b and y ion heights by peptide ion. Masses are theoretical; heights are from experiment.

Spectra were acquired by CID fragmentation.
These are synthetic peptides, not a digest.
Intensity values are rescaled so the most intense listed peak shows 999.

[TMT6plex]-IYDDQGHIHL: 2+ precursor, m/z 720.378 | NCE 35
1171.594 ... 709 [b8]; 1097.501 ... 60 [y9]; 1058.510 ... 370 [b7]; 934.438 ... 20 [y8]; 921.452 ... 110 [b6]; 864.430 ... 70 [b5]; 819.411 ... 210 [y7]; 736.371 ... 589 [b4]; 704.384 ... 180 [y6]; 654.830 ... 999 [b9²⁺];
621.345 ... 310 [b3]; 586.301 ... 340 [b8²⁺]; 576.325 ... 30 [y5]; 549.254 ... 20 [y9²⁺]; 529.759 ... 500 [b7²⁺]; 519.304 ... 30 [y4]; 506.318 ... 30 [b2]; 382.245 ... 60 [y3]; 343.254 ... 40 [b1]; 269.161 ... 280 [y2]

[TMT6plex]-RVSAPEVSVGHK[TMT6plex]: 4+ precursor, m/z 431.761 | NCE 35
1055.605 ... 10 [b8]; 869.504 ... 10 [b6]; 756.457 ... 10 [y5]; 740.462 ... 10 [b5]; 674.880 ... 10 [b11²⁺]; 669.424 ... 20 [y4]; 643.409 ... 10 [b4]; 606.351 ... 999 [b10²⁺]; 577.840 ... 170 [b9²⁺]; 576.832 ... 20 [y9²⁺];
572.372 ... 20 [b3]; 570.356 ... 260 [y3]; 541.314 ... 130 [y8²⁺]; 528.306 ... 839 [b8²⁺]; 513.335 ... 270 [y2]; 492.787 ... 60 [y7²⁺]; 485.340 ... 100 [b2]; 484.790 ... 210 [b7²⁺]; 450.256 ... 140 [b11³⁺]; 446.924 ... 20 [y11³⁺];
435.256 ... 140 [b6²⁺]; 413.901 ... 200 [y10³⁺]; 386.271 ... 50 [b1]; 384.891 ... 20 [y9³⁺]; 378.732 ... 80 [y5²⁺]; 376.276 ... 679 [y1]; 370.734 ... 60 [b5²⁺]; 361.212 ... 120 [y8³⁺]; 335.216 ... 120 [y4²⁺]; 322.208 ... 40 [b4²⁺];
286.690 ... 40 [b3²⁺]; 285.682 ... 320 [y3²⁺]; 257.171 ... 470 [y2²⁺]; 193.639 ... 20 [b1²⁺]

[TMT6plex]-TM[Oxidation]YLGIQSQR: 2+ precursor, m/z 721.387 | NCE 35
1267.655 ... 330 [b9]; 1139.597 ... 130 [b8]; 1111.556 ... 280 [y9]; 1052.565 ... 480 [b7]; 964.521 ... 500 [y8]; 924.506 ... 639 [b6]; 811.422 ... 360 [b5]; 801.458 ... 390 [y7]; 754.401 ... 450 [b4]; 688.374 ... 999 [y6];
641.317 ... 290 [b3]; 631.352 ... 120 [y5]; 556.282 ... 10 [y9²⁺]; 518.268 ... 250 [y4]; 482.764 ... 50 [y8²⁺]; 478.253 ... 150 [b2]; 401.233 ... 30 [y7²⁺]; 390.210 ... 150 [y3]; 344.690 ... 60 [y6²⁺]; 331.218 ... 380 [b1];
303.178 ... 190 [y2]

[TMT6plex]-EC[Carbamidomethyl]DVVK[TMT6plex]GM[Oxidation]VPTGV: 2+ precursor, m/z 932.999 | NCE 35
1492.790 ... 166 [b9]; 1231.728 ... 250 [y10]; 1189.665 ... 83 [b6]; 1033.591 ... 166 [y8]; 874.460 ... 250 [b12²⁺]; 845.949 ... 333 [b11²⁺]; 832.407 ... 333 [b5]; 795.425 ... 83 [b10²⁺]; 746.899 ... 999 [b9²⁺]; 733.339 ... 583 [b4];
697.365 ... 666 [b8²⁺]; 634.270 ... 583 [b3]; 623.847 ... 83 [b7²⁺]; 595.336 ... 166 [b6²⁺]; 373.208 ... 166 [y4]; 359.213 ... 83 [b1]

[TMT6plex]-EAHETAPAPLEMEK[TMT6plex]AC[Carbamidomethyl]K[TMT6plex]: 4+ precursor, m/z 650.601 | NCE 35
1036.526 ... 40 [b8]; 1017.044 ... 10 [y14²⁺]; 952.523 ... 90 [y13²⁺]; 901.999 ... 100 [y12²⁺]; 868.436 ... 330 [b6]; 866.481 ... 999 [y11²⁺]; 818.398 ... 90 [b13²⁺]; 817.954 ... 50 [y10²⁺]; 797.399 ... 50 [b5]; 782.436 ... 579 [y9²⁺];
753.877 ... 10 [b12²⁺]; 747.731 ... 10 [y16³⁺]; 742.043 ... 20 [b16³⁺]; 733.909 ... 40 [y8²⁺]; 724.052 ... 30 [y15³⁺]; 696.351 ... 30 [b4]; 688.356 ... 40 [b11²⁺]; 678.365 ... 50 [y14³⁺]; 677.367 ... 90 [y7²⁺]; 635.351 ... 80 [y13³⁺];
623.835 ... 80 [b10²⁺]; 612.846 ... 110 [y6²⁺]; 607.344 ... 70 [y3]; 601.668 ... 90 [y12³⁺]; 577.989 ... 390 [y11³⁺]; 567.309 ... 90 [b3]; 547.326 ... 50 [y5²⁺]; 536.306 ... 40 [y2]; 521.959 ... 390 [y9³⁺]; 518.767 ... 170 [b8²⁺];
489.609 ... 20 [y8³⁺]; 483.248 ... 90 [b7²⁺]; 482.804 ... 20 [y4²⁺]; 451.914 ... 10 [y7³⁺]; 434.722 ... 300 [b6²⁺]; 430.250 ... 40 [b2]; 399.203 ... 150 [b5²⁺]; 376.276 ... 60 [y1]; 359.213 ... 20 [b1]; 348.679 ... 90 [b4²⁺];
284.158 ... 60 [b3²⁺]

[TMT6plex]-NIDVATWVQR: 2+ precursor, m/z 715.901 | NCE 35
1256.684 ... 130 [b9]; 1128.625 ... 150 [b8]; 1087.589 ... 170 [y9]; 1029.557 ... 100 [b7]; 974.505 ... 310 [y8]; 859.478 ... 999 [y7]; 843.477 ... 200 [b6]; 760.410 ... 160 [y6]; 742.430 ... 160 [b5]; 689.373 ... 100 [y5];
671.393 ... 200 [b4]; 588.325 ... 60 [y4]; 572.324 ... 999 [b3]; 487.756 ... 10 [y8²⁺]; 457.297 ... 120 [b2]; 430.243 ... 20 [y7²⁺]; 402.246 ... 30 [y3]; 345.190 ... 40 [y5²⁺]; 344.213 ... 220 [b1]; 303.178 ... 20 [y2]

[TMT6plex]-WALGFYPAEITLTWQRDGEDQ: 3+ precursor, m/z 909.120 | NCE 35
1591.872 ... 30 [b12]; 1478.788 ... 30 [b11]; 1461.697 ... 40 [y12]; 1377.740 ... 60 [b10]; 1348.613 ... 60 [y11]; 1290.142 ... 180 [b20²⁺]; 1264.656 ... 140 [b9]; 1247.565 ... 50 [y10]; 1232.629 ... 999 [b19²⁺]; 1168.107 ... 160 [b18²⁺];
1139.597 ... 290 [b17²⁺]; 1135.614 ... 190 [b8]; 1134.481 ... 250 [y9]; 1120.037 ... 30 [y19²⁺]; 1082.083 ... 989 [b16²⁺]; 1064.577 ... 10 [b7]; 1063.495 ... 40 [y18²⁺]; 1034.984 ... 170 [y17²⁺]; 1033.433 ... 350 [y8]; 967.524 ... 430 [b6];
961.450 ... 50 [y16²⁺]; 879.918 ... 120 [y15²⁺]; 847.354 ... 849 [y7]; 831.392 ... 80 [y14²⁺]; 804.461 ... 180 [b5]; 731.352 ... 240 [y12²⁺]; 719.295 ... 430 [y6]; 674.810 ... 60 [y11²⁺]; 657.392 ... 70 [b4]; 624.286 ... 30 [y10²⁺];
600.371 ... 40 [b3]; 567.744 ... 40 [y9²⁺]; 563.194 ... 130 [y5]; 517.220 ... 10 [y8²⁺]; 487.287 ... 30 [b2]; 448.167 ... 30 [y4]; 416.250 ... 10 [b1]; 391.146 ... 30 [y3]; 262.103 ... 30 [y2]

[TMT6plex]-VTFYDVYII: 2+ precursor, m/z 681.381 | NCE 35
1117.577 ... 999 [b7]; 954.513 ... 466 [b6]; 855.445 ... 67 [b5]; 785.408 ... 67 [y6]; 622.345 ... 67 [y5]; 408.249 ... 133 [y3]; 245.186 ... 200 [y2]

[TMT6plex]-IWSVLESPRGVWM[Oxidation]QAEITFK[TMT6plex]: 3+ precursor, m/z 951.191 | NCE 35
1255.159 ... 999 [y19²⁺]; 1238.648 ... 125 [b19²⁺]; 1162.120 ... 375 [y18²⁺]; 1118.604 ... 125 [y17²⁺]; 1114.590 ... 125 [b17²⁺]; 1069.069 ... 375 [y16²⁺]; 1058.048 ... 375 [b16²⁺]; 1044.593 ... 250 [b7]; 1012.527 ... 125 [y15²⁺]; 993.527 ... 125 [b15²⁺];
957.561 ... 375 [b6]; 937.556 ... 125 [y6]; 866.518 ... 250 [y5]; 828.518 ... 250 [b5]; 737.476 ... 250 [y4]; 715.434 ... 250 [b4]; 649.377 ... 125 [b9²⁺]; 624.392 ... 250 [y3]; 616.366 ... 250 [b3]; 529.334 ... 125 [b2];
523.344 ... 125 [y2]; 376.276 ... 250 [y1]; 343.254 ... 250 [b1]

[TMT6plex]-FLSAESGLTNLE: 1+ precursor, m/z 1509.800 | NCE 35
1362.747 ... 999 [b11]; 1249.663 ... 979 [b10]; 1135.620 ... 380 [b9]; 1133.568 ... 10 [y11]; 1034.572 ... 619 [b8]; 921.488 ... 490 [b7]; 864.466 ... 300 [b6]; 777.434 ... 529 [b5]; 648.392 ... 150 [b4]; 577.355 ... 170 [b3];
490.323 ... 120 [b2]